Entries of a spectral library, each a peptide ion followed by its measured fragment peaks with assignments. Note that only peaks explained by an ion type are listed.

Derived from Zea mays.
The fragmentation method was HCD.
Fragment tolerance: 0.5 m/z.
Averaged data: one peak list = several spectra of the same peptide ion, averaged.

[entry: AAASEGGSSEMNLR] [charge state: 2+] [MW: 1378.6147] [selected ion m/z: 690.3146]
# mz,abundance,label
533.2,176,y4
836.3,171,y7
893.4,277,y8
894.4,111,y8+i
950.4,999,y9
951.4,445,y9+i
1079.4,328,y10
1080.4,155,y10+i
1166.4,305,y11
1167.4,203,y11+i
1237.5,81,y12
Confidence: firm